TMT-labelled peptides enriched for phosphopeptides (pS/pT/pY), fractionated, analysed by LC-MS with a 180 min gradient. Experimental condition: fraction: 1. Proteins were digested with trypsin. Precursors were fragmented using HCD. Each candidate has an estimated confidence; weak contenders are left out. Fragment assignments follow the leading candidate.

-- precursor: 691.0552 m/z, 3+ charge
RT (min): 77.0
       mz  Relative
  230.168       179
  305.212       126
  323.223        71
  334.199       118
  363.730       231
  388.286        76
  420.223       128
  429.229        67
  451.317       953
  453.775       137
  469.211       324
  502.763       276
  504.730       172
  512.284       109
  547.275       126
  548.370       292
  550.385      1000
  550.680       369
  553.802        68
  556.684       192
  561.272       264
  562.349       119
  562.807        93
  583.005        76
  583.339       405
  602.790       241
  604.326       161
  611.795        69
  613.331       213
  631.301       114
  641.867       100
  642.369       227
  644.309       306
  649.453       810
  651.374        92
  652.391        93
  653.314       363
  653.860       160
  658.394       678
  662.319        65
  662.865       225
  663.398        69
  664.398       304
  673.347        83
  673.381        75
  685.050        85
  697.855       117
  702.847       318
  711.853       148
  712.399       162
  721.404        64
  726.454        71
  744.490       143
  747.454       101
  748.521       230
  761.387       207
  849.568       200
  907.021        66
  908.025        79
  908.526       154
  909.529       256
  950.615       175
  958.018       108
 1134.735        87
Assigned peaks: {"451.317": "y1 +K[+304.2071]", "550.385": "y2 +V", "649.453": "y3 +V", "748.521": "y4 +V", "849.568": "y5 +T", "950.615": "y6 +T", "1134.735": "y8 +AL", "469.211": "b5²⁺", "504.730": "b6²⁺ +A", "561.272": "b7²⁺ +L", "611.795": "b8²⁺ +T", "662.319": "b9²⁺ +T", "711.853": "b10²⁺ +V", "761.387": "b11²⁺ +V", "334.199": "b3-H3PO4²⁺", "420.223": "b5-H3PO4²⁺", "512.284": "b7-H3PO4²⁺", "562.807": "b8-H3PO4²⁺", "602.790": "b8-H2O²⁺", "613.331": "b9-H3PO4²⁺", "653.314": "b9-H2O²⁺", "662.865": "b10-H3PO4²⁺", "702.847": "b10-H2O²⁺", "712.399": "b11-H3PO4²⁺", "658.394": "p-H3PO4³⁺", "685.050": "p-H2O³⁺", "305.212": "whole tag"}
Best candidate: [+304.2071]-HRS[+79.9663]GDALTTVVVK[+304.2071] (prob. 98%)
PTMs: a TMTpro tag on the N-terminus, phosphorylation on S3 and a TMTpro tag on K13 | Formula: C75[13C]14H154N21[15N]4O28P | Mass error: -2.2 ppm | Intensity explained: 57% | Backbone bonds with an ion: 8 of 12 | Observed mass: 2070.144 Da | Residues whose order the peaks leave open: H1-D5